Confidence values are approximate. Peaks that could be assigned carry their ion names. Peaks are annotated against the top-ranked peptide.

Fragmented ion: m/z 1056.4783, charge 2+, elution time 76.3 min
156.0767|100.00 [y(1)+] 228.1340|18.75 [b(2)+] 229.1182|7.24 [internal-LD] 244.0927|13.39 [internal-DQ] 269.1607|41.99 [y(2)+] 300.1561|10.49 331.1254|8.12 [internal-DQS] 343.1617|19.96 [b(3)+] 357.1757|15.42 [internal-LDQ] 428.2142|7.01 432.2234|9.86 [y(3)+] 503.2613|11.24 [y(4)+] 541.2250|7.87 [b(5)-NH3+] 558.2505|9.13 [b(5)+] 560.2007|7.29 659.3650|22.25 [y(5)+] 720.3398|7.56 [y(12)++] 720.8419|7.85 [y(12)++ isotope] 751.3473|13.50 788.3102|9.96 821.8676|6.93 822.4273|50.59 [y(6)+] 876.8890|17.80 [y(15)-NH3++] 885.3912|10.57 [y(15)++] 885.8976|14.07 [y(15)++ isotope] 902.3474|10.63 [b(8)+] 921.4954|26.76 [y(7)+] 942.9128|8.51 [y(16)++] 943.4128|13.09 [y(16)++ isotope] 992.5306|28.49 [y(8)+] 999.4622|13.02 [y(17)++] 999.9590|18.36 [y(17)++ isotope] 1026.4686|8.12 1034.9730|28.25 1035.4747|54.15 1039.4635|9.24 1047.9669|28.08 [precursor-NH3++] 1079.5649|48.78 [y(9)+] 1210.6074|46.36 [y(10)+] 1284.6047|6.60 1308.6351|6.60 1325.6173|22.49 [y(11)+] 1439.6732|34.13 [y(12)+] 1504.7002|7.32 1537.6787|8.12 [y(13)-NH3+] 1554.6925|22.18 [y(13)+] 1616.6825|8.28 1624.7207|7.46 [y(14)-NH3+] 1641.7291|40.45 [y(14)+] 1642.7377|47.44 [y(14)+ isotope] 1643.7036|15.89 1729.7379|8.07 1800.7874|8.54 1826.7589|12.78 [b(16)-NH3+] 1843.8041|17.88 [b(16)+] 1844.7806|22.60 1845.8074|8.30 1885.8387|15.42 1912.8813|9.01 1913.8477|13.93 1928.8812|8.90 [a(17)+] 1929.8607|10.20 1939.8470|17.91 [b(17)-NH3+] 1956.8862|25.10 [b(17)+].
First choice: (carb)-ALDQSDNDMSAVYRAYIH - very strong
Mods: carbamylation on the N-terminus
Molecular formula: C89H134N26O32S
Calculated monoisotopic mass: 2110.9378 Da
Share of listed intensity explained: 75%
Protein: Cytokine-like nuclear factor N-PAC (GLYR1, Q49A26)
Protein's organism: Homo sapiens
Neutral mass: 2110.942 Da
Residues whose order the peaks leave open: none

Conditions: The analysed material came from Homo sapiens. Sample details: strain: U2OS; treatment: hydroxyurea; time: 24 h; extract: His10-SUMO-2 conjugate purification (denaturing). Which fragmentation method? HCD.